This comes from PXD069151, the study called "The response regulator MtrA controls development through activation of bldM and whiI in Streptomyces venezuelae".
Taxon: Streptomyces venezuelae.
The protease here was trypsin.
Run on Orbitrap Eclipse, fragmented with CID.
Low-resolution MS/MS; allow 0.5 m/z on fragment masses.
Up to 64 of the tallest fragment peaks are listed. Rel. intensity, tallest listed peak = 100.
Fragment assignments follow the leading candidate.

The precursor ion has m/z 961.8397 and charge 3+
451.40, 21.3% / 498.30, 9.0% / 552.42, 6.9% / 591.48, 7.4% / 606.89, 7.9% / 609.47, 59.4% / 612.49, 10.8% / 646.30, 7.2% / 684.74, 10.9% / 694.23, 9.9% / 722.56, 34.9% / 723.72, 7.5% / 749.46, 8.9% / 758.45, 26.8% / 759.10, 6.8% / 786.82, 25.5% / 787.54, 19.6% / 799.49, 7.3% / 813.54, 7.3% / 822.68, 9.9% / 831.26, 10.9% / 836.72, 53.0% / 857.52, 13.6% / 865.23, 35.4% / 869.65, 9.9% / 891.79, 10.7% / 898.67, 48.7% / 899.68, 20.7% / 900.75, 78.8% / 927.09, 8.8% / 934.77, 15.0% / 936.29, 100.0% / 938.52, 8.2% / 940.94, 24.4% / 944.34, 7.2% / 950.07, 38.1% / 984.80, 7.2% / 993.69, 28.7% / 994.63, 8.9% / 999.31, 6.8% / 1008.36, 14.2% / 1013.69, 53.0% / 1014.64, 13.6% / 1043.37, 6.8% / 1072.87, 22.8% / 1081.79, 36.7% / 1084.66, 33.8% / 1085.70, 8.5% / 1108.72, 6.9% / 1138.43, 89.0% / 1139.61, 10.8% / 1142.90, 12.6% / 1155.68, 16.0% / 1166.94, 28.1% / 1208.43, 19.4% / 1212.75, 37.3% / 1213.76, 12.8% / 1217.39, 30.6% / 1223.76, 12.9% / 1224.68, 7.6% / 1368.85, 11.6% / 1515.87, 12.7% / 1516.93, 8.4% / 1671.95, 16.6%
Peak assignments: 451.40 y1 +K(tmtpro), 552.42 y2 +T, 609.47 y3 +G, 722.56 y4 +L, 869.65 y5 +M(ox), 1013.69 y7 +GS, 1084.66 y8 +A, 1155.68 y9 +A, 1212.75 y10 +G, 606.89 y10(2+), 1368.85 y12 +GV, 749.46 y13(2+) +E, 831.26 y14(2+) +Y, 993.69 y17(2+) +PLD, 1043.37 y18(2+) +V, 799.49 b4, 898.67 b5 +V, 498.30 b6(2+) +P, 1108.72 b7 +L, 1223.76 b8 +D, 612.49 b8(2+), 694.23 b9(2+) +Y, 1515.87 b10 +E, 758.45 b10(2+), 786.82 b11(2+) +G, 1671.95 b12 +V, 836.72 b12(2+), 865.23 b13(2+) +G, 900.75 b14(2+) +A, 936.29 b15(2+) +A, 1008.36 b17(2+) +GS, 1081.79 b18(2+) +M(ox), 1138.43 b19(2+) +L, 1166.94 b20(2+) +G, 1217.39 b21(2+) +T, 591.48 y3-H2O, 938.52 y6-H2O, 984.80 y17-H2O(2+), 891.79 b14-H2O(2+), 927.09 b15-H2O(2+), 999.31 b17-H2O(2+), 1072.87 b18-H2O(2+), 1208.43 b21-H2O(2+), 723.72 y4+i, 899.68 b5+i, 1014.64 y7+i, 1085.70 y8+i, 1213.76 y10+i, 1224.68 b8+i, 1516.93 b10+i
Rank 1: (tmtpro)-EHLDVPLDYEGVGAAGSM(ox)LGTK(tmtpro) [99%]
Precursor error: -0.3 ppm; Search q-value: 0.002; Precursor neutral mass: 2882.497 Da; Termini: one end was not made by the enzyme; Order taken from the database: E1-D4, G16-S17